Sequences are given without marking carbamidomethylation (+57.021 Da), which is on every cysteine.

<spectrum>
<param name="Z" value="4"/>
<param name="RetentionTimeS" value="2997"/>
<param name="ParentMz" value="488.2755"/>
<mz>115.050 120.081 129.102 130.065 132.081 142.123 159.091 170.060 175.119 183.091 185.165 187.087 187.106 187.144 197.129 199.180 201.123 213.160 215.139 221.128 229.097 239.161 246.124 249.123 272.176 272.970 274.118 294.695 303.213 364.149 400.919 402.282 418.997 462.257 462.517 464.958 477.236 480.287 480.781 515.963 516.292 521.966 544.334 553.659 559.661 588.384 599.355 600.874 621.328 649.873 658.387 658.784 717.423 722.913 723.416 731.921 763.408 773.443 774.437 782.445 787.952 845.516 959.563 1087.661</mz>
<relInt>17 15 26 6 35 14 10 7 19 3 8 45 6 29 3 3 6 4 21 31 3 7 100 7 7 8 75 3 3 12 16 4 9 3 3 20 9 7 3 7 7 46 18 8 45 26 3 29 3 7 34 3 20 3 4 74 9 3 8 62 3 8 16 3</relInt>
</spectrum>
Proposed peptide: SWITFDLKNKEVSVKR, probability 0.99
Modifications: none
Molecular formula: C89H144N24O25
Backbone bonds with an ion: 13 of 15
Protein: T-cell surface glycoprotein CD4 (CD4, P01730)
Organism: Homo sapiens
Annotated peaks: Imm-F = 120.081, Imm-W = 159.091, y1 = 175.119, int(VS) = 187.106, int(IT-CO) = 187.144, int(IT-H2O) = 197.129, int(IT) = 215.139, int(TF-CO) = 221.128, a2 = 246.124, int(TF) = 249.123, b2 = 274.118, y5++ = 294.695, y2 = 303.213, int(TFD) = 364.149, y10+++ = 400.919, y3 = 402.282, int(ITFD) = 477.236, y8++ = 480.287, y13+++ = 521.966, y9++ = 544.334, y14+++ = 559.661, y5 = 588.384, y10++ = 600.874, y11-NH3++ = 649.873, y11++ = 658.387, y6 = 717.423, y12-H2O++ = 722.913, y12-H2O++ isotope = 723.416, y12++ = 731.921, y13-H2O++ = 773.443, y13++ = 782.445, y7 = 845.516, y8 = 959.563, y9 = 1087.661

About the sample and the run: The sample was taken from Homo sapiens. The digestion used trypsin. The experiment used HCD for fragmentation.